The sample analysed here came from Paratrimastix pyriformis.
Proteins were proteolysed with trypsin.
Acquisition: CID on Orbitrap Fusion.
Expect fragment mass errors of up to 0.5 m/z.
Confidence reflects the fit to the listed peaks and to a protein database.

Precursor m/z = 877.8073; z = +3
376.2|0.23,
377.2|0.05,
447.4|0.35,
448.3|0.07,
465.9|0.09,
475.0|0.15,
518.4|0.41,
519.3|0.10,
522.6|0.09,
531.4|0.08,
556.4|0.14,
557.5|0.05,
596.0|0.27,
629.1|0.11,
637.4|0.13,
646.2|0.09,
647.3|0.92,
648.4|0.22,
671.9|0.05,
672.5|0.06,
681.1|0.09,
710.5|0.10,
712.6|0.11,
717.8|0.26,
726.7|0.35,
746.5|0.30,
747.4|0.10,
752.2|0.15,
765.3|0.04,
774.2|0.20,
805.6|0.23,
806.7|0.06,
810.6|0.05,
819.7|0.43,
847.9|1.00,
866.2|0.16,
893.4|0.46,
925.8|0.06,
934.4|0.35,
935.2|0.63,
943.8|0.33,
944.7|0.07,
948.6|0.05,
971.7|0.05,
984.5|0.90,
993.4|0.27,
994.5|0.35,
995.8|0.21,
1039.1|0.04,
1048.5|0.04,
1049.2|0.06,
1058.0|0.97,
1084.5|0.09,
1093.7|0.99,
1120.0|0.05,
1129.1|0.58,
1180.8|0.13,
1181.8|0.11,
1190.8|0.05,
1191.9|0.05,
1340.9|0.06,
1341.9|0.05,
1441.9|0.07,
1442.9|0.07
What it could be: {"[TMT6plex]-LVNPGHTLETC[Carbamidomethyl]WFTVEAAK[TMT6plex]": "very strong"}
Modified residues: a TMT 6/10/11-plex tag on the N-terminus, carbamidomethylation on C11 and a TMT 6/10/11-plex tag on K19
Molecular formula: C114[13C]8H189N27[15N]2O33S
Theoretical neutral mass: 2630.3932 Da
Intensity explained: 56%
Cleavages seen: 13 of 18
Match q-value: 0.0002
Neutral mass: 2630.400 Da
Ions assigned: y1 at 376.2 | y1 isotope at 377.2 | y2 at 447.4 | y2 isotope at 448.3 | b7++ at 475.0 | y3 at 518.4 | y3 isotope at 519.3 | b8++ at 531.4 | b3 at 556.4 | b3 isotope at 557.5 | b9++ at 596.0 | b10-H2O++ at 637.4 | b10++ at 646.2 | y4 at 647.3 | y4 isotope at 648.4 | b5 at 710.5 | y10-H2O++ at 712.6 | b11-H2O++ or b11-NH3++ at 717.8 | b11++ at 726.7 | y5 at 746.5 | y5 isotope at 747.4 | b12-H2O++ at 810.6 | b12++ at 819.7 | y13++ or b13++ at 893.4 | b14++ at 943.8 | b7 at 948.6 | b15++ at 993.4 | y7 at 994.5 | b16-H2O++ at 1048.5 | b16++ at 1058.0 | b17-NH3++ or b17-H2O++ at 1084.5 | y8 at 1180.8 | y8 isotope at 1181.8 | b9 at 1190.8 | y9 at 1340.9 | y9 isotope at 1341.9 | y10 at 1441.9 | y10 isotope at 1442.9